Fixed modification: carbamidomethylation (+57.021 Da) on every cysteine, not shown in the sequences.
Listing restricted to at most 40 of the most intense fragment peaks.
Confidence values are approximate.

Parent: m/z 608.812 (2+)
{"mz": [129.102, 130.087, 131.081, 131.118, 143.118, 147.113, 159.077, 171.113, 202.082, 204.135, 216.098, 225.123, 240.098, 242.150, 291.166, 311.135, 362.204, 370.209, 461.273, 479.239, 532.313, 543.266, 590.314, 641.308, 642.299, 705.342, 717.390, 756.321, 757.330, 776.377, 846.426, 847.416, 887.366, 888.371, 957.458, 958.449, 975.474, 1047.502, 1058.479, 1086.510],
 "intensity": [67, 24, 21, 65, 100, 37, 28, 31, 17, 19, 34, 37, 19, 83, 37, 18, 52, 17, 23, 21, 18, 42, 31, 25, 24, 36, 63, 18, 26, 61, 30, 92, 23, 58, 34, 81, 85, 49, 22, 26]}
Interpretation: IQQAADEVASGK (0.99)
PTMs: none
Monoisotopic mass: 1215.6095 Da
Share of listed intensity explained: 70%
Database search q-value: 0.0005
Source protein: Fumarate hydratase, mitochondrial (FUM1, P08417)
Protein positions: 99-110
Taxon: Saccharomyces cerevisiae
Residues the ladder does not order: I1-Q2
Peaks accounted for:
ion	m/z
y_1	147.113
y_2	204.135
y_3	291.166
y_4	362.204
y_5	461.273
y_6	590.314
y_7	705.342
y_8	776.377
y_9	847.416
y_10	975.474
b_2	242.150
b_3	370.209
y_1-H2O	129.102
y_1-NH3	130.087
y_10-H2O	957.458
y_10-NH3	958.449
y_10-H2O^2+	479.239
y_11-NH3	1086.510
y_11-H2O^2+	543.266
b_2-NH3	225.123
int AS-CO	131.081
int VA-CO	143.118
int AS	159.077
int VA	171.113
int ASG	216.098

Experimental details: Sample organism: Saccharomyces cerevisiae. Sample details: material: affinity-purified protein complexes from cell lysate; medium: YPD rich medium; time: grown to OD600 1.0; extract: anti-FLAG or IgG bead affinity purification, on-bead trypsin digest. enzyme=trypsin. Spectra were recorded on Q Exactive HF using HCD fragmentation.